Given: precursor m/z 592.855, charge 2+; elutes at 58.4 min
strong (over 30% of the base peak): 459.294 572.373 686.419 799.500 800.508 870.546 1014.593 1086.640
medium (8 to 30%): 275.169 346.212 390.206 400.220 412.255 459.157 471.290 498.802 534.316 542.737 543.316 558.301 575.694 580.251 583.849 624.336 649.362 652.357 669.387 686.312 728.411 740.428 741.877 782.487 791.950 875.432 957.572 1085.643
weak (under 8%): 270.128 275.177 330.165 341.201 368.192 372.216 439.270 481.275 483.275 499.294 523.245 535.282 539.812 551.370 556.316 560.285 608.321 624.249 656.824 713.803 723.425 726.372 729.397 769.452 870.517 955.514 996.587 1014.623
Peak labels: 275.169 = y3; 346.212 = y4; 459.294 = y5; 572.373 = y6; 686.419 = y7; 799.500 = y8; 870.546 = y9; 957.572 = y10; 1014.593 = y11; 1085.643 = y12; 543.316 = y12++; 499.294 = b6; 669.387 = y7-NH3; 782.487 = y8-NH3; 996.587 = y11-H2O; 498.802 = y11-H2O++; 534.316 = y12-H2O++; 368.192 = b5-H2O; 481.275 = b6-H2O; 471.290 = a6; 583.849 = precursor-H2O++; 412.255 = ALNL internal; 800.508 = y8 isotope
Interpretation: VAGSALNLIAAGK [very high]
Modified residues: none
Elemental formula: C52H93N15O16
Theoretical neutral mass: 1183.6925 Da
Share of listed intensity explained: 65%

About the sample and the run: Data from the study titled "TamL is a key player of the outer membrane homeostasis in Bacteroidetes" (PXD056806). Source organism: Flavobacterium johnsoniae. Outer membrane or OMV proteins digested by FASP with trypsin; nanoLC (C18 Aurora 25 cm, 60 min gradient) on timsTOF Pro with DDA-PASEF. Recorded for this sample: medium: CYE medium. Digested with trypsin. Acquisition instrument: timsTOF Pro.